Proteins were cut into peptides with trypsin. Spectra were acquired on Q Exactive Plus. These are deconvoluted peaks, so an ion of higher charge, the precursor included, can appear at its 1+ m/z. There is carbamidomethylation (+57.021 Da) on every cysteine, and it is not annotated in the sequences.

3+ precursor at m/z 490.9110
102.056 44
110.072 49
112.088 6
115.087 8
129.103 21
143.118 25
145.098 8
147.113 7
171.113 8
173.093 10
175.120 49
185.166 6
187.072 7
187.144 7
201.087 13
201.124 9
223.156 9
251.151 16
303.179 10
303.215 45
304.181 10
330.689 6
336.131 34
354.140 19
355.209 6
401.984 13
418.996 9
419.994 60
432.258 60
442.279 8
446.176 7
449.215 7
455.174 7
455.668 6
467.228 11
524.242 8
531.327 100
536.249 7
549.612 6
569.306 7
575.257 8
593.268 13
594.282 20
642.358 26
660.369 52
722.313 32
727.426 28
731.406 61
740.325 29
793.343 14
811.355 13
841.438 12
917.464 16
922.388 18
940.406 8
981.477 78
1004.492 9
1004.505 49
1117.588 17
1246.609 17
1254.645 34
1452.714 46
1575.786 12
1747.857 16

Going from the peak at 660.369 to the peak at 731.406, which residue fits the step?
Taking the difference yields 71.037, in agreement with alanine (A), residue mass 71.037.

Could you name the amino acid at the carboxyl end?
It is arginine (R).

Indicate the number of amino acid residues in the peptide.
Length: 13 residues.

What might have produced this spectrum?
  ESHLSGEAEVEKR [99%]

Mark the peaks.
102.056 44 a1
110.072 49 Imm-H
112.088 6 Imm-R-17
115.087 8 unknown
129.103 21 unknown
143.118 25 unknown
145.098 8 unknown
147.113 7 unknown
171.113 8 unknown
173.093 10 internal-EA-28
175.120 49 y1
185.166 6 unknown
187.072 7 internal-GE
187.144 7 unknown
201.087 13 internal-EA
201.124 9 internal-LS
223.156 9 internal-HL-28
251.151 16 internal-HL
303.179 10 unknown
303.215 45 y2
304.181 10 unknown
330.689 6 y5^2+
336.131 34 b3-18
354.140 19 b3
355.209 6 unknown
401.984 13 unknown
418.996 9 unknown
419.994 60 unknown
432.258 60 y3
442.279 8 unknown
446.176 7 unknown
449.215 7 b4-18
455.174 7 unknown
455.668 6 unknown
467.228 11 b4
524.242 8 unknown
531.327 100 y4
536.249 7 b5-18
549.612 6 unknown
569.306 7 unknown
575.257 8 unknown
593.268 13 b6-18
594.282 20 unknown
642.358 26 y5-18
660.369 52 y5
722.313 32 b7-18
727.426 28 unknown
731.406 61 y6
740.325 29 b7
793.343 14 b8-18
811.355 13 b8
841.438 12 unknown
917.464 16 y8
922.388 18 b9-18
940.406 8 b9
981.477 78 unknown
1004.492 9 unknown
1004.505 49 y9
1117.588 17 y10
1246.609 17 unknown
1254.645 34 y11
1452.714 46 unknown
1575.786 12 unknown
1747.857 16 unknown

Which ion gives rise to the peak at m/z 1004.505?
mz=1004.505; ion=y9; description=the last 9 residues (SGEAEVEKR), charge 1+